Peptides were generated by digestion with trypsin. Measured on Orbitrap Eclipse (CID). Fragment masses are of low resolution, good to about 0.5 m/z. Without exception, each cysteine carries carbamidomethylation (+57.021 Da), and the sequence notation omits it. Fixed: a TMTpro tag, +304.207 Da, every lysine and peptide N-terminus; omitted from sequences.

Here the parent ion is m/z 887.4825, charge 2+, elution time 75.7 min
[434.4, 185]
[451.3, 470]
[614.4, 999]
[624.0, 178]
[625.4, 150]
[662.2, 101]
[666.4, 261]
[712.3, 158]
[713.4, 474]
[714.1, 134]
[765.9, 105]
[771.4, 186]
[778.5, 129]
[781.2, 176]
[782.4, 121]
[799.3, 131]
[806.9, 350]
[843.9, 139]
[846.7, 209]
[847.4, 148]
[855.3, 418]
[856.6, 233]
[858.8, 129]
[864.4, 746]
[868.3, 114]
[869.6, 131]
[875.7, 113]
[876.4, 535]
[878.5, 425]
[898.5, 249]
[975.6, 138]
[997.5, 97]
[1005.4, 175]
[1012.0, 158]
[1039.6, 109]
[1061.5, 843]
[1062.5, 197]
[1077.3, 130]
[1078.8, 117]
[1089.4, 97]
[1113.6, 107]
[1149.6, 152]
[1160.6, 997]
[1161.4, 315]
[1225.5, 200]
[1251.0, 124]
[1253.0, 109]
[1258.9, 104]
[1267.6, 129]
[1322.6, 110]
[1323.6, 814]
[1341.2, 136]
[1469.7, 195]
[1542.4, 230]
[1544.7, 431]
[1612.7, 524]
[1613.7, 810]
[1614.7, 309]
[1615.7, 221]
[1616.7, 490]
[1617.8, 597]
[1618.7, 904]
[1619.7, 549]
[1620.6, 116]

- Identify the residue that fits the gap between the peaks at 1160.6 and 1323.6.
  Taking the difference yields 163.0, in agreement with tyrosine (Y), residue mass 163.1.

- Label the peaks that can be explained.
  [(451.3, "y1"), (614.4, "y2"), (713.4, "y3"), (876.4, "y4"), (975.6, "y5"), (712.3, "b3"), (799.3, "b4"), (898.5, "b5"), (1061.5, "b6"), (1160.6, "b7"), (1323.6, "b8"), (771.4, "a4"), (434.4, "b1 or y1-NH3"), (878.5, "parent-H2O++"), (1062.5, "b6 iso1"), (1161.4, "b7 iso1")]

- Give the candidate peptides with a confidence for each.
  ES(+27.99)YSVYVYK, probable, 85%

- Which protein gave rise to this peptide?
  Histone H2B type 1-C/E/G (H2bc4, Q6ZWY9), residues 36 to 44; number of other genes with the same peptide: 12.

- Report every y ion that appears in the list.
  y1, y2, y3, y4 and y5.